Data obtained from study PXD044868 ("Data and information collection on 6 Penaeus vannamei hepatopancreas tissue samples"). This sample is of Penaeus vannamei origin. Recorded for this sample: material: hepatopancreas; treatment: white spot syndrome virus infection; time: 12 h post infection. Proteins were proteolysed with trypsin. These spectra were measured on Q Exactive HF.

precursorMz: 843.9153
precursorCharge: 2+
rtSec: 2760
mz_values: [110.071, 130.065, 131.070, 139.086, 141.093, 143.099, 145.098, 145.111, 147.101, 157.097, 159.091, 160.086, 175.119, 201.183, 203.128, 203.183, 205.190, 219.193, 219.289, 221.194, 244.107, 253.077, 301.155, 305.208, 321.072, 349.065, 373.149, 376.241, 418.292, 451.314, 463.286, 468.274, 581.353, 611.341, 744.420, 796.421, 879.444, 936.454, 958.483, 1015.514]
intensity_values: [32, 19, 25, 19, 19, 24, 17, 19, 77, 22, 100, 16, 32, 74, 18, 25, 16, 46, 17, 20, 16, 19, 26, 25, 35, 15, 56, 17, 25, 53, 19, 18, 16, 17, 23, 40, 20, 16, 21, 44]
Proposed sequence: WGEWLGPSYC[Carbamidomethyl]K[iTRAQ8plex]
Est. probability: 99%
Modifications: carbamidomethylation on C10 and an iTRAQ 8-plex tag on K11
Share of listed intensity explained: 29%
Cleavages seen: 6 of 10
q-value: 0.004
Organism: Penaeus vannamei
Neutral mass: 1685.816 Da
Residues the ladder does not order: W1-G2, W4-L5, P7-Y9
Fragment ions: 159.09 (immonium W), 244.11 (b2), 305.21 (tag ion), 373.15 (b3), 451.31 (y1), 611.34 (y2), 958.48 (y5), 1015.51 (y6)